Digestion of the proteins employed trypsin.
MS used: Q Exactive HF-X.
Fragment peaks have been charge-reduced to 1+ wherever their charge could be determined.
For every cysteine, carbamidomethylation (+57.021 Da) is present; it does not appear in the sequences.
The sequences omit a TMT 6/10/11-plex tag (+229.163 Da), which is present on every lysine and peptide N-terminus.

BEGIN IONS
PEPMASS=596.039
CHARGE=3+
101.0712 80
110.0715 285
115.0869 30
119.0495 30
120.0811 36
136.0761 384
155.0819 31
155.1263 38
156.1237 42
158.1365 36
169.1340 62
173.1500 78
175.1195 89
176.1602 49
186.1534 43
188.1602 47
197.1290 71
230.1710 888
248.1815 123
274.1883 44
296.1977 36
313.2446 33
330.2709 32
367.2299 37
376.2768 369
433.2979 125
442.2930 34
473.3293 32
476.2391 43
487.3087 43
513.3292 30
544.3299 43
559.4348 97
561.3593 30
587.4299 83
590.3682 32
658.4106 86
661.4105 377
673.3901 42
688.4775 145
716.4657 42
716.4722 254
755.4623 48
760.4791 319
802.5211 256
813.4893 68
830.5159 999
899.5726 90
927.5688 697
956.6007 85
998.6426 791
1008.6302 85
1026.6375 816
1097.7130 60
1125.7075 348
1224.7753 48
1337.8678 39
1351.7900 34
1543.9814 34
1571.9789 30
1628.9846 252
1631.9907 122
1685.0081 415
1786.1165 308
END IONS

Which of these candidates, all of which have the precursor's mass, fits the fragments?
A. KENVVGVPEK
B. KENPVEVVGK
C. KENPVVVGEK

C, namely KENPVVVGEK.

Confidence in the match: very strong, 99%
Explained peaks: int PV-CO at 169.1340, int PV at 197.1290, whole tag at 230.1710, int PVV at 296.1977, y1 at 376.2768, y2-H2O at 487.3087, y3-H2O at 544.3299, a1 at 559.4348, b1 at 587.4299, precursor-NH3+++ at 590.3682, y4 at 661.4105, a2 at 688.4775, b2 at 716.4722, y5 at 760.4791, a3 at 802.5211, b3-NH3 at 813.4893, b3 at 830.5159, a4 at 899.5726, b4 at 927.5688, y7 at 956.6007, a5 at 998.6426, b5-H2O at 1008.6302, b5 at 1026.6375, a6 at 1097.7130, b6 at 1125.7075, b7 at 1224.7753, precursor at 1786.1165